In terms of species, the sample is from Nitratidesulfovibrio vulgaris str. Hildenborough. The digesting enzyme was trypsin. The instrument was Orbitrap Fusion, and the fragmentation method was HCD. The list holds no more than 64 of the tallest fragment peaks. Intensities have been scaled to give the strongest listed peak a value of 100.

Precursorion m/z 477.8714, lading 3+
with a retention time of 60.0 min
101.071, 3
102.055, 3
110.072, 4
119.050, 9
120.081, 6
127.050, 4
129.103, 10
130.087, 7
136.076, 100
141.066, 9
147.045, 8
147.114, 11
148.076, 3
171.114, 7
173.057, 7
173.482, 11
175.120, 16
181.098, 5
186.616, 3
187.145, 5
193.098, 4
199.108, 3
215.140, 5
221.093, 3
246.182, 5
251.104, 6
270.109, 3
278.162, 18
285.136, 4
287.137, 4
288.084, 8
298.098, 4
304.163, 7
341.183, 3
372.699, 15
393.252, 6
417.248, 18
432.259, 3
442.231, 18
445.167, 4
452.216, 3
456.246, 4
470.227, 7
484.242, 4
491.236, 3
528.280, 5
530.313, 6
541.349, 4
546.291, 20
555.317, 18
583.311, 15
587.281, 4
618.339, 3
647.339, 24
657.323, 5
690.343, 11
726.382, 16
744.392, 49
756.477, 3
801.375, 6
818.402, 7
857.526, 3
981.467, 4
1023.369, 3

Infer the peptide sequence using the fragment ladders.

The precursor at m/z 477.8714 with charge 3+ has a neutral mass of 1430.592 Da.

y ions read from the C-terminal end; the starting point is water plus a proton (19.018):
y1 147.114: +128.096 = K
y2 246.182: +99.068 = V
y3 393.252: +147.070 = F
y4 530.313: +137.061 = H
y5 690.343: +160.030 = C(+57.02)
y6 818.402: +128.059 = Q
y7 981.467: +163.065 = Y
From the end of the y ladder to the whole peptide (MH+): 450.13 = an unassigned stretch

Combined: <450.13>YQC[Carbamidomethyl]HFVK. These steps give only the mass of each gap.

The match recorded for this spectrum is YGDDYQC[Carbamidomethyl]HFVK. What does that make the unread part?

- YGDD: calculated 450.139, observed 450.13
The peptide's calculated mass is 1430.593 Da.

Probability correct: 99%
Labelled peaks:
136.076	imm(Y)
690.343	y5
147.114	y1
129.103	y1-18
288.084	int GDD
818.402	y6
130.087	y1-17
120.081	imm(F)
801.375	y6-17
393.252	y3
530.313	y4
246.182	y2
110.072	imm(H)
981.467	y7
445.167	int C[Carbamidomethyl]HF
193.098	a2
491.236	y7^2
221.093	b2
101.071	imm(Q)